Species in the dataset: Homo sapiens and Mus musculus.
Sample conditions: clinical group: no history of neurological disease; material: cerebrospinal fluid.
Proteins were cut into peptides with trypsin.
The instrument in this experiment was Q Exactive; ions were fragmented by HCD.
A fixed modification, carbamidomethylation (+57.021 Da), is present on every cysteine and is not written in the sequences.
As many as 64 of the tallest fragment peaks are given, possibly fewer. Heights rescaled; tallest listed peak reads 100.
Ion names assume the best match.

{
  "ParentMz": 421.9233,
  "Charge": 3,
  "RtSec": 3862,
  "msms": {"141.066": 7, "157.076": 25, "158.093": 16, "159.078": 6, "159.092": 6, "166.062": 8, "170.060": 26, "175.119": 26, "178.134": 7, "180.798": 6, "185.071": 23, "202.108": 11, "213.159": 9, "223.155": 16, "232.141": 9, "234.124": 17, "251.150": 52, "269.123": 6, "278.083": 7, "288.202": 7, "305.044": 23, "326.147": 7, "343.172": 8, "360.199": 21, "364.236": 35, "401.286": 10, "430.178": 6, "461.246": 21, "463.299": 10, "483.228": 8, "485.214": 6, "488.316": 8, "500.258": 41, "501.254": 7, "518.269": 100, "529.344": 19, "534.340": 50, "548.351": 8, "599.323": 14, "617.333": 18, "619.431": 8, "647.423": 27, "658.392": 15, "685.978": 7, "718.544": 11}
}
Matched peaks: 175.119: y1, 232.141: y2, 360.199: y3, 461.246: y4, 518.269: y5, 617.333: y6, 251.150: b2, 364.236: b3, 463.299: b4, 534.340: b5, 647.423: b6, 158.093: y1-NH3, 343.172: y3-NH3, 500.258: y5-H2O, 599.323: y6-H2O, 223.155: a2, 619.431: a6, 141.066: int(GT-H2O), 159.078: int(GT), 213.159: int(LV)
ID: LHLVALVGTQGR
ID confidence: confident
Modifications: none; Molecular formula: C56H98N18O15; Matched intensity: 63%; Residues the ladder does not order: L1-H2